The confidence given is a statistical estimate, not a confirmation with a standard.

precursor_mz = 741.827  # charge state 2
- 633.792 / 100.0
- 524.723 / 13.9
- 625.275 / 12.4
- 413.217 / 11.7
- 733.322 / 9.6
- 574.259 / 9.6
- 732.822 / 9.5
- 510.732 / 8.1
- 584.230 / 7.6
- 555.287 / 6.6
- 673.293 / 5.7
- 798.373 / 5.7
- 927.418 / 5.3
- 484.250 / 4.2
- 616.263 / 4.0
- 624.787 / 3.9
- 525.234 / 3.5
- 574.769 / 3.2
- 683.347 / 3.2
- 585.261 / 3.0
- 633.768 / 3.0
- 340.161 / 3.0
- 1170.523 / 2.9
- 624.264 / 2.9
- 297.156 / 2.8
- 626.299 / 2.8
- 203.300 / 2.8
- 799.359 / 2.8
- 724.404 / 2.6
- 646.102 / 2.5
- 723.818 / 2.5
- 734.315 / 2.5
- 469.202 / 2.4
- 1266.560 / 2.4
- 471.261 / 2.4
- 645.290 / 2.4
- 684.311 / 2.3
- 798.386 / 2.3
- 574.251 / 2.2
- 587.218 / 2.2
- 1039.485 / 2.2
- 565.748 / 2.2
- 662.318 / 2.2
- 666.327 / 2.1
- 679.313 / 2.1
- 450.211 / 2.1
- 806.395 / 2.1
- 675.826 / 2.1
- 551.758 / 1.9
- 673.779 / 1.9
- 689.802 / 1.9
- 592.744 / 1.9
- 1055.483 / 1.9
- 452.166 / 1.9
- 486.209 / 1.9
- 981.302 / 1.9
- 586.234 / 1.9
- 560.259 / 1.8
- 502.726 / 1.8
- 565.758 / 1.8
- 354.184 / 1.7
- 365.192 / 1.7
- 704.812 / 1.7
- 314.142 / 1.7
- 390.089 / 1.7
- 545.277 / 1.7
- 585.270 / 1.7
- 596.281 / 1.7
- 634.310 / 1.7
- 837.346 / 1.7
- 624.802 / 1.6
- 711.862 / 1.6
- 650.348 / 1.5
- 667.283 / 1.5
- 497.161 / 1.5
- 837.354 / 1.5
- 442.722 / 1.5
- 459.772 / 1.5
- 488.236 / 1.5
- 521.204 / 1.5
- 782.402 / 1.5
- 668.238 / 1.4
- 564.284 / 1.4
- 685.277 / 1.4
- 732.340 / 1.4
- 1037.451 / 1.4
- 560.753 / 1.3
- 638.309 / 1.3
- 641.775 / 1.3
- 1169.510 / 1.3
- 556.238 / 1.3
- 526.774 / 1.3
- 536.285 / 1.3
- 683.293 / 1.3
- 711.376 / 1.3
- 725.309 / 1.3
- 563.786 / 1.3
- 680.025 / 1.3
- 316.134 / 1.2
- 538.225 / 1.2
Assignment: DTPNQEDQAAGHVT, 99%
PTMs: none
Intensity explained: 56%
From protein: Microtubule-associated protein tau (Mapt, P10637)
Observed mass: 1481.639 Da
Order not shown by the fragments: G11-T14
Matched peaks: {"int(PNQ)": 340.161, "int(AGHV)": 365.192, "y4": 413.217, "int(PNQE)": 469.202, "y5": 484.250, "b5-H2O": 538.225, "y6": 555.287, "b5": 556.238, "int(PNQED)": 584.230, "y11²⁺": 585.261, "y12-H2O²⁺": 624.787, "y12-NH3²⁺": 625.275, "y12²⁺": 633.792, "y7-NH3": 666.327, "b13-H2O²⁺": 673.293, "b13-NH3²⁺": 673.779, "y7": 683.347, "y13²⁺": 684.311, "b6": 685.277, "parent-H2O²⁺": 732.822, "parent-NH3²⁺": 733.322, "y8": 798.373, "y9": 927.418, "y10-H2O": 1037.451, "y10": 1055.483, "y11": 1169.510, "y12": 1266.560}

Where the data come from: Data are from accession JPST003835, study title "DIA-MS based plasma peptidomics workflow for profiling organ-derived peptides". Organism: Mus musculus. Conditions of this sample: material: cerebellum; extract: endogenous peptide extract. Take into account that no protease digestion was applied to these peptides. What were the spectra measured on? timsTOF HT.